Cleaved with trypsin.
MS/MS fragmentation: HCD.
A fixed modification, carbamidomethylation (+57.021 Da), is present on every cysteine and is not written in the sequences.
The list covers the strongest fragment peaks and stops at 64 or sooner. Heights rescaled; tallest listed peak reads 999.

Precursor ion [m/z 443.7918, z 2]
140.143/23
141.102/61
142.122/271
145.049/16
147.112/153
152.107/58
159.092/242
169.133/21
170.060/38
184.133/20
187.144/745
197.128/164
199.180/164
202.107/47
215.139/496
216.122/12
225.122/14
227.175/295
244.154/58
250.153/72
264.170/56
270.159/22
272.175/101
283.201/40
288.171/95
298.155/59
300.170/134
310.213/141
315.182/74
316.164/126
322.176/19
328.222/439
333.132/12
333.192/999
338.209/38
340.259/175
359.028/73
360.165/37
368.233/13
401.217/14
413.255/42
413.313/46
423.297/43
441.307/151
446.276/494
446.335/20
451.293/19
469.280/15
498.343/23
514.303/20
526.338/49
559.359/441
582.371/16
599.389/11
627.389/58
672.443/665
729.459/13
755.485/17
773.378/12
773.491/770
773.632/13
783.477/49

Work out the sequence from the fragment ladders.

Neutral mass 885.569 Da (precursor m/z 443.7918, 2+).

With water plus a proton (19.018) as the starting point, the y ladder from the C-terminus reads:
y1 147.112: +128.094 = K
y2 333.192: +186.080 = W
y3 446.276: +113.084 = L/I
y4 559.359: +113.083 = L/I
y5 672.443: +113.084 = L/I
y6 773.491: +101.048 = T
The gap from the last y ion to the whole peptide (MH+) is 113.09, which corresponds to L/I

Reading the b ions from the N-terminus, with a proton (1.007) as the start:
b2 215.139: +214.132 = maybe L/I + T; order not shown
b3 328.222: +113.083 = L/I
b4 441.307: +113.085 = L/I
Last b -> MH+ - H2O (whole peptide): 427.26 = an unread stretch

The matched peptide reads ITLLLWK and has a calculated mass of 885.569 Da. Telling L from I takes more than these masses.

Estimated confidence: 99%
Labelled peaks:
y1+ 147.11
imm(W) 159.09
a2+ 187.14
b2-H2O+ 197.13
int(LL-CO) 199.18
b2+ 215.14
int(LL) 227.18
int(LW-CO) 272.18
int(LW) 300.17
b3-H2O+ 310.21
y2-H2O+ 315.18
y2-NH3+ 316.16
b3+ 328.22
y2+ 333.19
int(LLL) 340.26
int(LLW) 413.26
a4+ 413.31
b4-H2O+ 423.30
b4+ 441.31
y3+ 446.28
int(LLLW) 526.34
y4+ 559.36
y5+ 672.44
y6-H2O+ 755.49
y6+ 773.49